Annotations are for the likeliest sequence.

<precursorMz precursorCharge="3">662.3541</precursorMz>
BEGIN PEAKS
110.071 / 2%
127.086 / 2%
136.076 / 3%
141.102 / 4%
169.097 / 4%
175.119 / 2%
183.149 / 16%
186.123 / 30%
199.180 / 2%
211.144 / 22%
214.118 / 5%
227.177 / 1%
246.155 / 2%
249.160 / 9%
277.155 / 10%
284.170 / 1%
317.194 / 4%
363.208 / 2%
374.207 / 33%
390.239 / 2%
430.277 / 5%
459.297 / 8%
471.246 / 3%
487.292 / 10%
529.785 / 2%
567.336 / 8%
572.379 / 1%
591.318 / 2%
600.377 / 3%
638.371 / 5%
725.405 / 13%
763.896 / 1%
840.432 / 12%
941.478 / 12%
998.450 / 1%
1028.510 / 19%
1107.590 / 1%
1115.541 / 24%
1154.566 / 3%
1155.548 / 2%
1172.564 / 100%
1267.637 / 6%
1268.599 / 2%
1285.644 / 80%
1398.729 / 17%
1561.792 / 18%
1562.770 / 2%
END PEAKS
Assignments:
110.071 immonium H
136.076 immonium Y
175.119 y1
183.149 int(PL-CO)
186.123 a2
199.180 int(IL-CO)
211.144 int(PL)
214.118 b2
227.177 int(IL)
246.155 y2
249.160 int(LY-CO)
277.155 int(LY)
284.170 y5^2
317.194 y3
363.208 y7^2
374.207 int(PLY)
390.239 int(LYI)
430.277 y4
471.246 y9^2
487.292 int(PLYI)
567.336 y5
591.318 y17^3
600.377 int(PLYIL)
638.371 y6
725.405 y7
840.432 y8
941.478 y9
1028.510 y10
1115.541 y11
1155.548 y12-NH3
1172.564 y12
1267.637 y13-H2O
1285.644 y13
1398.729 y14
1561.792 y15
Peptide: NVPLYILGSSTDSAHLAAR
Probability correct: 70%
Not ruled out: NVPLYILGSSTDSAHIAAR 25%
The sequence fits with Ile and with Leu.
Precursor neutral mass: 1984.040 Da

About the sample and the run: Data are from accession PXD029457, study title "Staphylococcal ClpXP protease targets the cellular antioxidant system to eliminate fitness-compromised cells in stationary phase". The sample under study is from Staphylococcus aureus. The proteins underwent trypsin digestion. Instrument: Orbitrap Fusion Lumos.